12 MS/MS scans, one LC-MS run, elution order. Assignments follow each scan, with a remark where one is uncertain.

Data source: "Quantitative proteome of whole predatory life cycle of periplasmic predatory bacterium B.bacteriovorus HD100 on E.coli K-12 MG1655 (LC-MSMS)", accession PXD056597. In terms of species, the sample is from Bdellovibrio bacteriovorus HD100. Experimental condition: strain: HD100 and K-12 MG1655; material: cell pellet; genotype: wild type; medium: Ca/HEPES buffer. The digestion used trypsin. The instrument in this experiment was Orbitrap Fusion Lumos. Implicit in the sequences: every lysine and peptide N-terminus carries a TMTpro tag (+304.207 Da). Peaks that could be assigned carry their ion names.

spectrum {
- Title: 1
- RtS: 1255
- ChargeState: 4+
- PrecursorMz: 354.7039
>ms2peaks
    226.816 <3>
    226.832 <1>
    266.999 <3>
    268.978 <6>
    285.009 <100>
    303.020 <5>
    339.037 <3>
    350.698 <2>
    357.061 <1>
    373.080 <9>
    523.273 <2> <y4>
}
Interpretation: REFRPHNR
Chance of being right: 0.60

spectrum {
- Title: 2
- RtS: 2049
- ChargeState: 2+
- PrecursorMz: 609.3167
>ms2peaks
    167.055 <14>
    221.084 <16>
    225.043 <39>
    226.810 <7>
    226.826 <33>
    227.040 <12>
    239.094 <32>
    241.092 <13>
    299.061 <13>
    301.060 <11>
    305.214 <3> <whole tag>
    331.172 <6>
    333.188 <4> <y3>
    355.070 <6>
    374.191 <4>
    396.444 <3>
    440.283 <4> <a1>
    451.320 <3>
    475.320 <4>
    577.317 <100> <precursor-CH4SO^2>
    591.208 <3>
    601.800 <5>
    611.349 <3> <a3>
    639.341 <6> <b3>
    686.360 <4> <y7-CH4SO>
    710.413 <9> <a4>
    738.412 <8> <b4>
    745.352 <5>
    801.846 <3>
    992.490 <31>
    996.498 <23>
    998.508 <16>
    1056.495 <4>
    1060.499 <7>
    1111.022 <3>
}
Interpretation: YGNVM[+15.9949]ASR
Chance of being right: 0.90
Taxon: Bdellovibrio bacteriovorus

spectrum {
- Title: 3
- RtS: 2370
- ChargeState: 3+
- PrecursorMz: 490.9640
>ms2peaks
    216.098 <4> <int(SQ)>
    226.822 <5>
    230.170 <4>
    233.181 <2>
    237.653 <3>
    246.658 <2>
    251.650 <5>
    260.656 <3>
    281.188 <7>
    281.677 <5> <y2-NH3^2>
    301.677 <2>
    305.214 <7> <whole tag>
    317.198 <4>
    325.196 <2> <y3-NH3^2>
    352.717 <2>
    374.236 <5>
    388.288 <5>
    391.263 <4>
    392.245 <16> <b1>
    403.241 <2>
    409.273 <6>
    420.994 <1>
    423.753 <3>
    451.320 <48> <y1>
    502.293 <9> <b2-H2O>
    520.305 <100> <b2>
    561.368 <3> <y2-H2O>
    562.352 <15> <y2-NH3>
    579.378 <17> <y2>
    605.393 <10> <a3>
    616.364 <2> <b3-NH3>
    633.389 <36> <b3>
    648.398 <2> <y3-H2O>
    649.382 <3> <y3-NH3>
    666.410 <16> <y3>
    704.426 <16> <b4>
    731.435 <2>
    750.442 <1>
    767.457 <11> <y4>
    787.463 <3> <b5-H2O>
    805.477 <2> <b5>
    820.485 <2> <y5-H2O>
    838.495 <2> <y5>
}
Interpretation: SQIATSQK
Chance of being right: 0.99
Taxon: Bdellovibrio bacteriovorus

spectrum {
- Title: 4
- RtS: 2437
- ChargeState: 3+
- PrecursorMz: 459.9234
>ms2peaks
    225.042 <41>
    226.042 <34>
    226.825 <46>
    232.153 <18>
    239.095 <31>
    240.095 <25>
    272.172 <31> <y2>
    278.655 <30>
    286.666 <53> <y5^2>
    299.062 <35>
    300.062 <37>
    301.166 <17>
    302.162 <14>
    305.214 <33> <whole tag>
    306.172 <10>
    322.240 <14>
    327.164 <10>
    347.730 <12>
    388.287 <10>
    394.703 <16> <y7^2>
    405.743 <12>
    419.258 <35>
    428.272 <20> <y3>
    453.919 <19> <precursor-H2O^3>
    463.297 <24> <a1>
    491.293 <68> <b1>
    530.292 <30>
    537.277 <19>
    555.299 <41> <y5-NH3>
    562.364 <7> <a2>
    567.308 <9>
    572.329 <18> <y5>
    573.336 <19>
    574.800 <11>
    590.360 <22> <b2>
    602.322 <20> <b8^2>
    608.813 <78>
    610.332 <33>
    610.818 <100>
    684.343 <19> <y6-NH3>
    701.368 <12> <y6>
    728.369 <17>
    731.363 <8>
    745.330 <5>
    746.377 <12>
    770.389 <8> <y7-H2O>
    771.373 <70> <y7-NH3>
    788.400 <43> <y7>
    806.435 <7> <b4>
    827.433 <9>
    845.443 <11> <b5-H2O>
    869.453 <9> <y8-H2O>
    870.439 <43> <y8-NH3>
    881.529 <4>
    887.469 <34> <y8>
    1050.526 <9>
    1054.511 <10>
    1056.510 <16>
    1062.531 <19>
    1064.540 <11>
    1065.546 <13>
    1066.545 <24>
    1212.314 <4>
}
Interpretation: WVSEGSRPR
Chance of being right: 0.99
Taxon: Bdellovibrio bacteriovorus

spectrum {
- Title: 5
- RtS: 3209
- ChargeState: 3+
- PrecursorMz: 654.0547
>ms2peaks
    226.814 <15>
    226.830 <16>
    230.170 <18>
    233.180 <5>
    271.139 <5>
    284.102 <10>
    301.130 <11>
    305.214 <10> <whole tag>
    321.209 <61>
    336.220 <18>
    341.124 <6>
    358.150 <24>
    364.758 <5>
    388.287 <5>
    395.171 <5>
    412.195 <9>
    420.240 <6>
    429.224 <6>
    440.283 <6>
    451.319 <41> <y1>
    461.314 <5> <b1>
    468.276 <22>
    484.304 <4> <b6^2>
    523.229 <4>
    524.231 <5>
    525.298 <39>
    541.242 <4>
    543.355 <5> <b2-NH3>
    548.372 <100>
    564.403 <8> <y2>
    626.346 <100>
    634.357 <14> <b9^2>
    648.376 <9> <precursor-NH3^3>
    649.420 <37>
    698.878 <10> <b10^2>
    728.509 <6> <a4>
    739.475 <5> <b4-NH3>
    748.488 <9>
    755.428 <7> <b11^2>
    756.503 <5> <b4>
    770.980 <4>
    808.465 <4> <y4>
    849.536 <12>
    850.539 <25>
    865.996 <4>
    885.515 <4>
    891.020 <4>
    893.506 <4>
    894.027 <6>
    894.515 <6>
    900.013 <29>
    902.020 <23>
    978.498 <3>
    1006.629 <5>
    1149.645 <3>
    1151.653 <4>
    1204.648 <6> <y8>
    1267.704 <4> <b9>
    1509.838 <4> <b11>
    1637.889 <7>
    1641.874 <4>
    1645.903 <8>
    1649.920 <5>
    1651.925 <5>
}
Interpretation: RVPVPNANDEIK
Chance of being right: 0.99
Taxon: Bdellovibrio bacteriovorus

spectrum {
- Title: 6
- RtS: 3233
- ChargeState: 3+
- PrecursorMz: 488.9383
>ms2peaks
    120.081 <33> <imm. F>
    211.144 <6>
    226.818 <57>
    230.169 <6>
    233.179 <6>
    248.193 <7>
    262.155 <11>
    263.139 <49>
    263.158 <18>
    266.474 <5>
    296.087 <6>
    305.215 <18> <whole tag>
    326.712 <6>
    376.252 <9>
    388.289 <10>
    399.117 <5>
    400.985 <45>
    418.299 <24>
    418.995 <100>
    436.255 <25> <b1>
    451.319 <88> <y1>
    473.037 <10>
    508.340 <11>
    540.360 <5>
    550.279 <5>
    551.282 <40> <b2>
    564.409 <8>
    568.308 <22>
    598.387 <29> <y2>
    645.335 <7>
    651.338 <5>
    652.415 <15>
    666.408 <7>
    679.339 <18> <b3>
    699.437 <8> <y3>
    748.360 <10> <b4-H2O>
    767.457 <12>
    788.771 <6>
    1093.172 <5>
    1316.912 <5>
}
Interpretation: MDQSTFK
Chance of being right: 0.99
Taxon: Bdellovibrio bacteriovorus

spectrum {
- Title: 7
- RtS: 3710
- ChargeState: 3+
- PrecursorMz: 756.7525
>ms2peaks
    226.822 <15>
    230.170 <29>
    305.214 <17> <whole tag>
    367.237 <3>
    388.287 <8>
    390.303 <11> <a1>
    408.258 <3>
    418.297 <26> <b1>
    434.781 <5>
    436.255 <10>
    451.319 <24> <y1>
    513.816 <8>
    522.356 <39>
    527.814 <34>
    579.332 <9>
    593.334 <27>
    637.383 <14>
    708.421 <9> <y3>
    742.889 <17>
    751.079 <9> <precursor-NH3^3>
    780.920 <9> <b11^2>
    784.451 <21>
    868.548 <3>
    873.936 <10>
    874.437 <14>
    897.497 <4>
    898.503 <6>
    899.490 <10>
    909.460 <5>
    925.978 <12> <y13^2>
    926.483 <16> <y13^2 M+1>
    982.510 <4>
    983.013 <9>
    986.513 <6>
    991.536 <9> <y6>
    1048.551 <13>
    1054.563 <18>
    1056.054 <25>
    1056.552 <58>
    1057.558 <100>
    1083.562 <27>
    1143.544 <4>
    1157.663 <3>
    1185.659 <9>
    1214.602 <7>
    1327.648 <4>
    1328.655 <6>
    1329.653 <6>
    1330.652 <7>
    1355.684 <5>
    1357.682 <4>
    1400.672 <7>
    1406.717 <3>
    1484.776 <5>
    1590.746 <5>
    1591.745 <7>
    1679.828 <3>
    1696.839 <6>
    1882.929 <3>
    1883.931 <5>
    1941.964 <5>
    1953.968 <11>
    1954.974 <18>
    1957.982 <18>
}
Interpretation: IPNYRDLTPADEQK
Chance of being right: 0.90
Taxon: Bdellovibrio bacteriovorus
Likely co-fragmented peptide: MKGEMPSDFDAK (3+), giving y2 522.356, y3 637.383, y4 784.451, y6 986.513, y7 1083.562, b5 1185.659, y8 1214.602, y10 1400.672, b8 1484.776

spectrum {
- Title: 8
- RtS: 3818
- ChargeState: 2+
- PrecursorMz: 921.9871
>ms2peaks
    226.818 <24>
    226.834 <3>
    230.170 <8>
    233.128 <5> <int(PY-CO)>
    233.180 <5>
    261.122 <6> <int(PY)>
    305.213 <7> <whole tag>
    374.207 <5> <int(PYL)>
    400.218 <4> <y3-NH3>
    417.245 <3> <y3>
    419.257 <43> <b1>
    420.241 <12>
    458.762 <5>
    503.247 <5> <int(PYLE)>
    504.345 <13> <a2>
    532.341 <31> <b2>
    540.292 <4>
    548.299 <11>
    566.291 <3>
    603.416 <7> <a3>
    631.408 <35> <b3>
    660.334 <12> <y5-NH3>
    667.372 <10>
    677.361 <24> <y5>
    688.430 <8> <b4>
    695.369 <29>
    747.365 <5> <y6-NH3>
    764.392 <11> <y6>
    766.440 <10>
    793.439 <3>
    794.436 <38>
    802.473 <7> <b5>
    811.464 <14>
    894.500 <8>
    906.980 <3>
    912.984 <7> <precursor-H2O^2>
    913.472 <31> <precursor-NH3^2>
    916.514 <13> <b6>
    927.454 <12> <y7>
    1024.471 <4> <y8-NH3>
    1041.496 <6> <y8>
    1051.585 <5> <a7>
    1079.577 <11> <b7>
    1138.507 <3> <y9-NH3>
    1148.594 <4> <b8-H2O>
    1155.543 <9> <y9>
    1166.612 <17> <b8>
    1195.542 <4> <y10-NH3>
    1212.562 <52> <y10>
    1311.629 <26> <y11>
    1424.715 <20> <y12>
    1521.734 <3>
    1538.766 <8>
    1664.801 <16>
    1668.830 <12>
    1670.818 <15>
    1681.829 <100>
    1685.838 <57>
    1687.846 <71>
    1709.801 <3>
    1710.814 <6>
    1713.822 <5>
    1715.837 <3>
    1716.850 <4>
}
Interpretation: NLVGNNYSPYLER
Chance of being right: 0.99
Taxon: Bdellovibrio bacteriovorus

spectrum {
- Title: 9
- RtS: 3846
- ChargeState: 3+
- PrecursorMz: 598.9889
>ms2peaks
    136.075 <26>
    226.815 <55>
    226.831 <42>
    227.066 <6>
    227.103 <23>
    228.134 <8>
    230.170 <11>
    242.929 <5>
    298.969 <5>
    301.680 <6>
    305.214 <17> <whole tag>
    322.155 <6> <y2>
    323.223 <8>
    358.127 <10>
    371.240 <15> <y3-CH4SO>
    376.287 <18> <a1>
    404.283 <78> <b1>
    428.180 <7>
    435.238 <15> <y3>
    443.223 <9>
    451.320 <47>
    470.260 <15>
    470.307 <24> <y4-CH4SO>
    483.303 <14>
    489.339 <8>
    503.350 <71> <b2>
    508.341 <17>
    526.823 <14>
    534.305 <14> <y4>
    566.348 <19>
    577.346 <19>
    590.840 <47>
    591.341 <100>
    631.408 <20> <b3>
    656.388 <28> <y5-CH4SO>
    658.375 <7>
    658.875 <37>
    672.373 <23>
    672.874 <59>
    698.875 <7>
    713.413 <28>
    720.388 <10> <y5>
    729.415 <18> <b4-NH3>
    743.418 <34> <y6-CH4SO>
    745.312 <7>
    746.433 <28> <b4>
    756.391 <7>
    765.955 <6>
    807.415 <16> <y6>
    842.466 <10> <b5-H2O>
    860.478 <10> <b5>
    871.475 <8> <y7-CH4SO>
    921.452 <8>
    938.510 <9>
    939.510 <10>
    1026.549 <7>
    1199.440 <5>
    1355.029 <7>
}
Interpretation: VVQDNQSWVLM[+15.9949]R
Chance of being right: 0.99
Taxon: Bdellovibrio bacteriovorus

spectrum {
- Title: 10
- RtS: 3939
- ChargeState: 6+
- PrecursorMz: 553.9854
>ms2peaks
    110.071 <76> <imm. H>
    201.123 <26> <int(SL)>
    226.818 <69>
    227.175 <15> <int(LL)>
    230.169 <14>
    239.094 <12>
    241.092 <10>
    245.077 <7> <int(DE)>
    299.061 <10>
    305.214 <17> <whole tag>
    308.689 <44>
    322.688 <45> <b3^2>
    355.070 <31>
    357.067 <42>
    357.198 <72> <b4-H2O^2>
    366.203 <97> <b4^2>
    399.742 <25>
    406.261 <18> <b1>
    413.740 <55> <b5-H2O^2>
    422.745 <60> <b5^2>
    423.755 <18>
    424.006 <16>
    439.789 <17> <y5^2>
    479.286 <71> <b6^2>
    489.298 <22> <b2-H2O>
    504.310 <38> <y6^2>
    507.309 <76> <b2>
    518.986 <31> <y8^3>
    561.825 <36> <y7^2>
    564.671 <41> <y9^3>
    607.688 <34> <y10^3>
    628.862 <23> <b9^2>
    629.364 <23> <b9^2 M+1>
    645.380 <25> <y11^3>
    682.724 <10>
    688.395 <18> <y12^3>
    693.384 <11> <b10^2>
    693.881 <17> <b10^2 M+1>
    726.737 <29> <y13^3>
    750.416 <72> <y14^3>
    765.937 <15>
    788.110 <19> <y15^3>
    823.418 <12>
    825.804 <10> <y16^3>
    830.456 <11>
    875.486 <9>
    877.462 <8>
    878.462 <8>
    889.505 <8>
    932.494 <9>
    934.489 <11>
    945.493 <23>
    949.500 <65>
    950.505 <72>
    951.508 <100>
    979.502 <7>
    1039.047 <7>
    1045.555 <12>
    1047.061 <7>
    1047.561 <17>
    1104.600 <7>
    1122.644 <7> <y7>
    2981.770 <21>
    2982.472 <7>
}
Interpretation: TTHSLLIADELEHKDEASLKR
Chance of being right: 0.99
Taxon: Bdellovibrio bacteriovorus

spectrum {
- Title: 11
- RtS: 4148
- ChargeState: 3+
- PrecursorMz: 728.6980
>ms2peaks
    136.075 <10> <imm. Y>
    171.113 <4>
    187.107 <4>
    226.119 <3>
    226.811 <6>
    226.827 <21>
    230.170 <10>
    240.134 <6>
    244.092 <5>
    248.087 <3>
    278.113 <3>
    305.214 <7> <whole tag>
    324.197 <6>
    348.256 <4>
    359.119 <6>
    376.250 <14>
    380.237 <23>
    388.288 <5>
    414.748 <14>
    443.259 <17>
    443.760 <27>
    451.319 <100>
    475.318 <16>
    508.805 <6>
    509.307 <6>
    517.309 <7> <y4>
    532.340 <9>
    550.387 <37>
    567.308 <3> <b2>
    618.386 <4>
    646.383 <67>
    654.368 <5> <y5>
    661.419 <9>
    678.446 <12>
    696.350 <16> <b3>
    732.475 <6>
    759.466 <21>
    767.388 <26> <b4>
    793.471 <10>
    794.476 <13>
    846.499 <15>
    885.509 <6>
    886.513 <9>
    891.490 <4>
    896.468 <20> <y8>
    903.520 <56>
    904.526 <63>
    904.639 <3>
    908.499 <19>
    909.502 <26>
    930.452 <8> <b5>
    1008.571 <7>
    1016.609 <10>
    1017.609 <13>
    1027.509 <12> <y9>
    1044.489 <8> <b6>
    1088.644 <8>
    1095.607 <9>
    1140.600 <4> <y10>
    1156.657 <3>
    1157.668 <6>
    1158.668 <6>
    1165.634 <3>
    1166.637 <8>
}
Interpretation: DFEAYNLMGNAHTLQR
Chance of being right: 0.90
Taxon: Bdellovibrio bacteriovorus

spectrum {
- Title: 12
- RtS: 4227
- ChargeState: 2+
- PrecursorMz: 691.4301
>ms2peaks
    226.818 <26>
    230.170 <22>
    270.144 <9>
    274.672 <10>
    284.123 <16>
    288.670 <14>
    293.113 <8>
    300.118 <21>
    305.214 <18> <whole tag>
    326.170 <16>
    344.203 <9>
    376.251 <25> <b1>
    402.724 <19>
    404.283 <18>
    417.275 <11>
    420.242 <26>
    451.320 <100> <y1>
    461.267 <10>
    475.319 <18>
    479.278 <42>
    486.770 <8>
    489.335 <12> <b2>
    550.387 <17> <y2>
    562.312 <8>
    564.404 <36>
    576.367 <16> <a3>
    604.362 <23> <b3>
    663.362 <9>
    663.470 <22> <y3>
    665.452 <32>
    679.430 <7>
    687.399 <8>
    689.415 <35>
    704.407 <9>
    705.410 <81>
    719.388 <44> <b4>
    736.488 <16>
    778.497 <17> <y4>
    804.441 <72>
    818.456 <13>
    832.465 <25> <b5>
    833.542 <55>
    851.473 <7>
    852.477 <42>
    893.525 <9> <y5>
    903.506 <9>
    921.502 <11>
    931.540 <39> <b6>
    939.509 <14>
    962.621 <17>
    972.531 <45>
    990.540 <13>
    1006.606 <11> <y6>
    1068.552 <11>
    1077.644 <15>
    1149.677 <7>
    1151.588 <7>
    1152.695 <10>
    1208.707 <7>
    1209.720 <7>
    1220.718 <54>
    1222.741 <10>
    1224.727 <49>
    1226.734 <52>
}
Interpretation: AIDDLVK
Chance of being right: 0.65
Runners-up: ALDDLVK, probability 0.35
The sequence fits with Ile and with Leu.
Likely co-fragmented peptide: VATEFSETAPATLK (3+), giving b2 475.319, y2 564.404, y3 665.452, b4 705.410, y4 736.488, y5 833.542, b5 852.477, b6 939.509, b7 1068.552